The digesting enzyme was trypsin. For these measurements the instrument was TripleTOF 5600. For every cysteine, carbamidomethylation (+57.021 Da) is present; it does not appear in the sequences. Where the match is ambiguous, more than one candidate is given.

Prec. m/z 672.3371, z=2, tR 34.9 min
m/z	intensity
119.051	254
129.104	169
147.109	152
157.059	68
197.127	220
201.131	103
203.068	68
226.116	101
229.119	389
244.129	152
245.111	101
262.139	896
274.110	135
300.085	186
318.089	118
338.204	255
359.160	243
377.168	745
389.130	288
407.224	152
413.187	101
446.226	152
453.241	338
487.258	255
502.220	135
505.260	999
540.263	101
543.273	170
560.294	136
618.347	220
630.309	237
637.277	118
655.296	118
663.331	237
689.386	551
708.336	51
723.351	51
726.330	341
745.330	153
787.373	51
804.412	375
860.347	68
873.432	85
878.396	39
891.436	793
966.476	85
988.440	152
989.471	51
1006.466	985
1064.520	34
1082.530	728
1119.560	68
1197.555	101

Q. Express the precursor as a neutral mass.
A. Mass (neutral) 1342.660 Da, computed as (m/z − 1.00728) × 2.

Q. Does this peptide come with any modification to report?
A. Yes, it has cyclisation to pyroglutamate on the N-terminus.

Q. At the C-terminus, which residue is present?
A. K (lysine).

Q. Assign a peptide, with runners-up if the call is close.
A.
1. (-17.03)-QILDSDAIKDDK (confidence 99%)

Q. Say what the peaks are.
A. {"y2": 262.139, "y3": 377.168, "y4": 505.260, "y5": 618.347, "y6": 689.386, "y7": 804.412, "y8": 891.436, "y8^2+": 446.226, "y9": 1006.466, "y10": 1119.560, "b3": 338.204, "b4": 453.241, "b5": 540.263, "b6": 655.296, "b7": 726.330, "b10": 1082.530, "b11": 1197.555, "y1-H2O": 129.104, "y2-H2O": 244.129, "y2-NH3": 245.111, "y3-H2O": 359.160, "y4-H2O": 487.258, "y7-NH3": 787.373, "y8-H2O": 873.432, "y9-H2O": 988.440, "b6-H2O": 637.277, "b10-H2O": 1064.520, "a2": 197.127, "prec-H2O^2+": 663.331, "internal DS": 203.068, "internal LD": 229.119, "internal DSDA": 389.130}

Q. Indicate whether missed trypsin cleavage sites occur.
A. n = 1; after K9.

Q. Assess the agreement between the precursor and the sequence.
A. We calculate m/z 672.3381, so the error is -1.5 ppm.

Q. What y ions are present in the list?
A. y2, y3, y4, y5, y6, y7, y8, y9 and y10.

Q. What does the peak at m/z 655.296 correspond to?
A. The signal at m/z 655.296 corresponds to b6, namely the first 6 residues (QILDSD), charge 1+.